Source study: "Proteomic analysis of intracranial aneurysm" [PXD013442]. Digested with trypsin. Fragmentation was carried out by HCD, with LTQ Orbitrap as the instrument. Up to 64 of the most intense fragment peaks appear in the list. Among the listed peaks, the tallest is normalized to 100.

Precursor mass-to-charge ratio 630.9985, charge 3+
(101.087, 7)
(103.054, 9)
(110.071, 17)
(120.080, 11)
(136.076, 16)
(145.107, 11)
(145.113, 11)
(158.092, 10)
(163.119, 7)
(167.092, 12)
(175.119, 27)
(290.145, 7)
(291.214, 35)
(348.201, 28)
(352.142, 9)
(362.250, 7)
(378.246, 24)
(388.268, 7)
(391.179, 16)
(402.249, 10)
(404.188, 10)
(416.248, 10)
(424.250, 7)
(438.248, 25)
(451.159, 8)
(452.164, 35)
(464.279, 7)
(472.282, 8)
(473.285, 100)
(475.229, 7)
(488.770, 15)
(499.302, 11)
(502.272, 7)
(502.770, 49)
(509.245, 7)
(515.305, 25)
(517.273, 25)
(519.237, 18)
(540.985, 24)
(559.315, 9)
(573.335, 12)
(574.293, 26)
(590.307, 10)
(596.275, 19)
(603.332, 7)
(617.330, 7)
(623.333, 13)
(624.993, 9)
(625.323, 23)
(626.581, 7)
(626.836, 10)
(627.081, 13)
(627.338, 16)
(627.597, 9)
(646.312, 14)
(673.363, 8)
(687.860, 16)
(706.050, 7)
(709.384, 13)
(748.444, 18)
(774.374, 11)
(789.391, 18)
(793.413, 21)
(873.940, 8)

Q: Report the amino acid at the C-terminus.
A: That is arginine (R).

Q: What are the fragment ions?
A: 175.119: y1 | 290.145: y2 | 404.188: y3 | 517.273: y4 | 646.312: y5 | 774.374: y6 | 475.229: b3 | 438.248: b5^2 | 502.770: b6^2 | 559.315: b7^2 | 623.333: b8^2 | 687.860: b9^2 | 158.092: y1-NH3 | 624.993: precursor-H2O^3 | 625.323: precursor-NH3^3

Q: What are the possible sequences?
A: [iTRAQ4plex]-SNEK[iTRAQ4plex]QELQELNDR - secure

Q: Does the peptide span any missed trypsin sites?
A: Count: 1. Location: after K4.

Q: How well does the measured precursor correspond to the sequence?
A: With a calculated m/z of 630.9968, the error comes to +2.7 ppm.

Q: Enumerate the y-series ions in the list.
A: y1, y2, y3, y4, y5 and y6.